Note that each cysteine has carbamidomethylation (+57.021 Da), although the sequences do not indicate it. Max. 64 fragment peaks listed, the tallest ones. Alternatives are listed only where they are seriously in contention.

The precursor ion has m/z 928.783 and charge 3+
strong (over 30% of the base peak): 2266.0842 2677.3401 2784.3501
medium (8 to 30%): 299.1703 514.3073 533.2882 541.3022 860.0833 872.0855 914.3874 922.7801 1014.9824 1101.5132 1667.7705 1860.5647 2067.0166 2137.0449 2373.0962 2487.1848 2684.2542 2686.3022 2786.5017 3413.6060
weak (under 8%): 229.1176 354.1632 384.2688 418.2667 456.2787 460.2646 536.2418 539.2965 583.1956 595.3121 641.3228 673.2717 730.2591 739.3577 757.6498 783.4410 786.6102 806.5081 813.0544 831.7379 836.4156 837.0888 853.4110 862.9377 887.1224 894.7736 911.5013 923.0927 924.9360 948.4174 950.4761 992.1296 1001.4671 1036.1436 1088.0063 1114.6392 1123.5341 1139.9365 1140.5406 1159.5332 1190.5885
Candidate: none found
Observed mass: 2783.327 Da

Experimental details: The biological source of the sample is Homo sapiens. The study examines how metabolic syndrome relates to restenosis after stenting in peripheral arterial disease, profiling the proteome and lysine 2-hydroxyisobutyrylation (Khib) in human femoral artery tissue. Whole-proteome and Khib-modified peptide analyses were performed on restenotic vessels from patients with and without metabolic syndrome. Proteins were digested with trypsin. Acquired on timsTOF Pro. These are deconvoluted peaks, so an ion of higher charge, the precursor included, can appear at its 1+ m/z.